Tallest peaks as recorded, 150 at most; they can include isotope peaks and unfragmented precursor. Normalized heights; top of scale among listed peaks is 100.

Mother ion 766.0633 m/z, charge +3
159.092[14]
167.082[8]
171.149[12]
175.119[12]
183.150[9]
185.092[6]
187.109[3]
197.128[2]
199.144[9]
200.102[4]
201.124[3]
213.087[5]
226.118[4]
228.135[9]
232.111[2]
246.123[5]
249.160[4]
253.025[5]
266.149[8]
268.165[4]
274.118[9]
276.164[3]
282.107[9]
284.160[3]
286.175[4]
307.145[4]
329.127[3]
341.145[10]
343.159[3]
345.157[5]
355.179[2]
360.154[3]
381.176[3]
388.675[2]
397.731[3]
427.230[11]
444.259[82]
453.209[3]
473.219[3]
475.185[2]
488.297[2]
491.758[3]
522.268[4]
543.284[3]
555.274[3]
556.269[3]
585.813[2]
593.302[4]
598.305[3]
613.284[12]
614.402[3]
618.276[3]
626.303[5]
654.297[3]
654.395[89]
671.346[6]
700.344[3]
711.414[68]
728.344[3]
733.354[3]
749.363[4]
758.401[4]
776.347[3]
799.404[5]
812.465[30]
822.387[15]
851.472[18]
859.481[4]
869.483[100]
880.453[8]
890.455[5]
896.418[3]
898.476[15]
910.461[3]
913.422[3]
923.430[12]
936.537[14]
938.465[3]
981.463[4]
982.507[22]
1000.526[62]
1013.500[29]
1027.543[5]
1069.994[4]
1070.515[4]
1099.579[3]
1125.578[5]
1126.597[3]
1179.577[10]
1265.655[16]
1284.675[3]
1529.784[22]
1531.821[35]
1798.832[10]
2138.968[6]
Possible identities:
1. VVSWAQAGVDPSVMGTGPIPATR: near certain, 99%
PTMs: none | Elemental formula: C101H162N28O31S | Error: -0.0 ppm | Cleavages seen: 16 of 22 | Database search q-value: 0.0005 | Residues the ladder does not order: W4-A5, A7-G8, P11-S12, P18-I19, P20-A21
Explained peaks: y9 (869.48), y6 (654.40), y4 (444.26), y7 (711.41), y10 (1000.53), y8 (812.47), b10 (1013.50), y10-H2O (982.51), y9-H2O (851.47), y13-H2O (1265.66), b9 (898.48), immonium W (159.09), a2 (171.15), y1 (175.12), y4-NH3 (427.23), b12-H2O (1179.58), b2 (199.14), int(SW) (274.12), int(AGV) (228.14), int(PSV-H2O) (266.15), b9-H2O (880.45), int(PS-H2O) (167.08), int(PS) (185.09), b6 (671.35), int(SWA) (345.16), int(SW-CO) (246.12), b8 (799.40), int(DP) (213.09), b3 (286.18), b3-H2O (268.17), int(AQ) (200.10), int(AGVD) (343.16), y11 (1099.58), int(PSV) (284.16), y10-H2O^2 (491.76), y2 (276.16), b5 (543.28), y8-H2O^2 (397.73), int(VS) (187.11)

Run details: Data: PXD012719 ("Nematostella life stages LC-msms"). Taxonomy: Nematostella vectensis. Peptides were generated by digestion with trypsin. What were the spectra measured on? Q Exactive. Fragment m/z values are singly charged equivalents where a charge could be assigned, and as recorded otherwise.